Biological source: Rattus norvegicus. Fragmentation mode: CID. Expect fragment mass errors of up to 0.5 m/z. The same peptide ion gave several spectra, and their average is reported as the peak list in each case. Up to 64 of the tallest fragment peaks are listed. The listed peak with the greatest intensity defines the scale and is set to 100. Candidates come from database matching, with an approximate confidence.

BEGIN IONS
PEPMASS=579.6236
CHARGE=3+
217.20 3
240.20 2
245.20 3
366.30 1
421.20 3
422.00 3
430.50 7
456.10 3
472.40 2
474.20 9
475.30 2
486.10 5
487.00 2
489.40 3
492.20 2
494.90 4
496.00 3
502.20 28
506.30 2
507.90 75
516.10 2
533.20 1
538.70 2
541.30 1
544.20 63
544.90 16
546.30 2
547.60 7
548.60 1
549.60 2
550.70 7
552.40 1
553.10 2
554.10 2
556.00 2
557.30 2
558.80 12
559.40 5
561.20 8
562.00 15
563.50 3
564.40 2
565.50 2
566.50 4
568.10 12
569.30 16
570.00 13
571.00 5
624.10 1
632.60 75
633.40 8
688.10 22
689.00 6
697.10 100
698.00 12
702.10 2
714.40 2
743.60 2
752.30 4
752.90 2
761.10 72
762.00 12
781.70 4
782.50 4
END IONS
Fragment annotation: 217.20 b2; 474.20 b4; 475.30 b4 M+1; 489.40 y4; 507.90 y12^3; 558.80 y9^2; 632.60 y10^2; 688.10 y11-18^2; 697.10 y11^2; 761.10 y12^2
Hits:
1) SEKEFQEQLESARR 99%
Share of listed intensity explained: 53% | Backbone bonds with an ion: 5 of 13 | Protein: Methylcrotonoyl-CoA carboxylase subunit alpha, mitochondrial (Mccc1, Q5I0C3) | Residues: 216-229 | Species: Rattus norvegicus | Residues whose order the peaks leave open: S1-E2, Q6-E10, S11-R14